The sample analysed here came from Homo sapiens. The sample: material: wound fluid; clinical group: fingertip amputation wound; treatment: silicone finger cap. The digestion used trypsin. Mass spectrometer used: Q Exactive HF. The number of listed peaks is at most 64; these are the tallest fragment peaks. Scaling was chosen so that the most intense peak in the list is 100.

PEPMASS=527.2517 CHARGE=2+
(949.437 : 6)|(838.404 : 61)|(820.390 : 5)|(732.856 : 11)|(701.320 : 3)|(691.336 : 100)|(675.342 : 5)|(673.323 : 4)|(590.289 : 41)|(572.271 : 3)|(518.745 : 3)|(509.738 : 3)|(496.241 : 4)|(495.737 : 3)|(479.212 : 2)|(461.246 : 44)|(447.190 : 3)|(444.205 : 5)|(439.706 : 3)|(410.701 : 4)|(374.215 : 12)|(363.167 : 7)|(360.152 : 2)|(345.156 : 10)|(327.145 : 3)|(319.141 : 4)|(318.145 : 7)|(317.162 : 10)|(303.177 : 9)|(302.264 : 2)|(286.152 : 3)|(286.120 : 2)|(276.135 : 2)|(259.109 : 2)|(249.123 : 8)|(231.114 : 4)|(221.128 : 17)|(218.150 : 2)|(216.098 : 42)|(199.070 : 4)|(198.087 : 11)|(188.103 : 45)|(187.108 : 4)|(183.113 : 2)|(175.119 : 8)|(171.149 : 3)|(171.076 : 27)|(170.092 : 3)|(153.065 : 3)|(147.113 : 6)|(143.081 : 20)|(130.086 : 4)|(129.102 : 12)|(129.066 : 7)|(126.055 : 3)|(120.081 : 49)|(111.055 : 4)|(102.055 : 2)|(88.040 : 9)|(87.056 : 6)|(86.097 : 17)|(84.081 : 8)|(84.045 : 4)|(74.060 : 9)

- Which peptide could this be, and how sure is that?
  NTFTESAGAR (prob. 0.99)

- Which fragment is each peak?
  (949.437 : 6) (none)|(838.404 : 61) (y8)|(820.390 : 5) (y8-H2O)|(732.856 : 11) (none)|(701.320 : 3) (none)|(691.336 : 100) (y7)|(675.342 : 5) (none)|(673.323 : 4) (y7-H2O)|(590.289 : 41) (y6)|(572.271 : 3) (none)|(518.745 : 3) (none)|(509.738 : 3) (none)|(496.241 : 4) (none)|(495.737 : 3) (none)|(479.212 : 2) (internal-TFTE)|(461.246 : 44) (y5)|(447.190 : 3) (b4-NH3)|(444.205 : 5) (none)|(439.706 : 3) (none)|(410.701 : 4) (y8-H2O²⁺)|(374.215 : 12) (y4)|(363.167 : 7) (b3)|(360.152 : 2) (none)|(345.156 : 10) (b3-H2O)|(327.145 : 3) (none)|(319.141 : 4) (none)|(318.145 : 7) (none)|(317.162 : 10) (none)|(303.177 : 9) (y3)|(302.264 : 2) (none)|(286.152 : 3) (y3-NH3)|(286.120 : 2) (none)|(276.135 : 2) (none)|(259.109 : 2) (none)|(249.123 : 8) (internal-TF)|(231.114 : 4) (internal-TF-H2O)|(221.128 : 17) (internal-TF-CO)|(218.150 : 2) (none)|(216.098 : 42) (b2)|(199.070 : 4) (b2-NH3)|(198.087 : 11) (b2-H2O)|(188.103 : 45) (a2)|(187.108 : 4) (none)|(183.113 : 2) (none)|(175.119 : 8) (y1)|(171.149 : 3) (none)|(171.076 : 27) (none)|(170.092 : 3) (none)|(153.065 : 3) (none)|(147.113 : 6) (none)|(143.081 : 20) (none)|(130.086 : 4) (none)|(129.102 : 12) (none)|(129.066 : 7) (internal-AG)|(126.055 : 3) (none)|(120.081 : 49) (imm. F)|(111.055 : 4) (none)|(102.055 : 2) (imm. E)|(88.040 : 9) (none)|(87.056 : 6) (a1)|(86.097 : 17) (none)|(84.081 : 8) (none)|(84.045 : 4) (imm. E-H2O)|(74.060 : 9) (imm. T)

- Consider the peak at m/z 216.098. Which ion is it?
  m/z 216.098, ion b2, the first 2 residues (NT), charge 1+.

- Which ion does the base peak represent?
  The peak at m/z 691.336 is the ion y7, which here means the last 7 residues (TESAGAR), charge 1+.